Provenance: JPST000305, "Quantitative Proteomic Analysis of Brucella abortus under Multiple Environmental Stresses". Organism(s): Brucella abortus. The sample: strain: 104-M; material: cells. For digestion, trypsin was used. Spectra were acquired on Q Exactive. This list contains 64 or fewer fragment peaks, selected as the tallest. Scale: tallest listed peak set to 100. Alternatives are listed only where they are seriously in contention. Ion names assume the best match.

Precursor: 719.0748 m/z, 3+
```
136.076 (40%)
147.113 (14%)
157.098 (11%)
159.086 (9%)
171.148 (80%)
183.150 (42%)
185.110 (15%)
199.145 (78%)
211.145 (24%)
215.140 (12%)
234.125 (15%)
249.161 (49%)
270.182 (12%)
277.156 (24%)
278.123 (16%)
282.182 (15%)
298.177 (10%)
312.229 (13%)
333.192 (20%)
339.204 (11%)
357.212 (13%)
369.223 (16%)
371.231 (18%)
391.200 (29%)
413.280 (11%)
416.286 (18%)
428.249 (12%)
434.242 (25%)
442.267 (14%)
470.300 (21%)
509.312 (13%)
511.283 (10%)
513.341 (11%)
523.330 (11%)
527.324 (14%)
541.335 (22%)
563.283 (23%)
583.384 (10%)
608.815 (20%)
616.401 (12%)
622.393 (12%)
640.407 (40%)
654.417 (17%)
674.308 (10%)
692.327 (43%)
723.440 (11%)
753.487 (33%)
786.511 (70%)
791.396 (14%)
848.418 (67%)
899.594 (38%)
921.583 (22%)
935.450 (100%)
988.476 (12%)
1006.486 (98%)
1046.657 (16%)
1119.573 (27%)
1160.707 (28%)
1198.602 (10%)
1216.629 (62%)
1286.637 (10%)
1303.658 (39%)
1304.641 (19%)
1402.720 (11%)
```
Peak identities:
147.113 y1
333.192 y2
434.242 y3
563.283 y4
692.327 y5
791.396 y6
848.418 y7
935.450 y8
1006.486 y9
1119.573 y10
1216.629 y11
608.815 y11 2+
1303.658 y12
1402.720 y13
199.145 b2
312.229 b3
413.280 b4
470.300 b5
583.384 b6
640.407 b7
753.487 b8
988.476 y9-H2O
1286.637 y12-NH3
622.393 b7-H2O
921.583 b10-H2O
171.148 a2
157.098 internal GV
183.150 internal PL-CO
211.145 internal PL
215.140 internal IT
270.182 internal GLV
282.182 internal PLA
298.177 internal SPL
357.212 internal GLVS
371.231 internal VITG
Match: VVITGLGLVSPLASGVEETWK (prob. 0.99)
Modified residues: none | Formula: C99H163N23O30 | Monoisotopic mass: 2154.1936 Da | Error: +4.1 ppm | Matched intensity: 65% | Bonds covered: 19 of 20 | Protein match: 3-oxoacyl-[acyl-carrier-protein] synthase 2 (fabF, Q57EQ6) | Position in protein: 4-24 | Precursor neutral mass: 2154.203 Da